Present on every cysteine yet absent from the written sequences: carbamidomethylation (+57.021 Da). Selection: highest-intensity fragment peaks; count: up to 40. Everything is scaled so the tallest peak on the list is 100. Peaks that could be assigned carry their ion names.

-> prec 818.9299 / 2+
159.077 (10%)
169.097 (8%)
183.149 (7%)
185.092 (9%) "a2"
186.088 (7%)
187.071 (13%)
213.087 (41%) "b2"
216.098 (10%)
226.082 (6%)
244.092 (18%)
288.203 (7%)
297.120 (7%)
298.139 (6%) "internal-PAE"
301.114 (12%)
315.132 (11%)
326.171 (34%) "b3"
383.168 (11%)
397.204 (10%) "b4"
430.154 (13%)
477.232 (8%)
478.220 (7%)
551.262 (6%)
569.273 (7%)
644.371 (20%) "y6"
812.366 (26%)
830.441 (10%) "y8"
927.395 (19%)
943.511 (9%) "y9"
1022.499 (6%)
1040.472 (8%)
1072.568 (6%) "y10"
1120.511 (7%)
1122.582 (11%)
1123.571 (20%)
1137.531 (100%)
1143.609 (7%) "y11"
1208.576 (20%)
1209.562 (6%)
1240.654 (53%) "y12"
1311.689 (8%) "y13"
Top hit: PDIAPAEIADSPLATR 99%
Molecular formula: C71H117N19O25; Precursor mass error: -0.9 ppm; Share of listed intensity explained: 35%; Bonds covered: 8 of 15; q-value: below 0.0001; Species: Cupriavidus metallidurans; Residues the ladder does not order: P1-D2, A9-D10, S11-R16
Looks chimeric with: DANEAPLDFNNFRD, charge 2, m/z 819.36; its peaks: b2 187.07, b3 301.11, b4 430.15, y4 551.26, y6 812.37, y7 927.40, y9 1137.53, y10 1208.58

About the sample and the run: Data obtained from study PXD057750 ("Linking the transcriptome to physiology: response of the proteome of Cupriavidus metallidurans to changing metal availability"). The analysed material came from Cupriavidus metallidurans CH34. Recorded for this sample: medium: Tris-buffered mineral salt medium with sodium gluconate. Digestion was done with trypsin. The mass spectrometer used was Orbitrap Exploris 480, with HCD as the fragmentation method.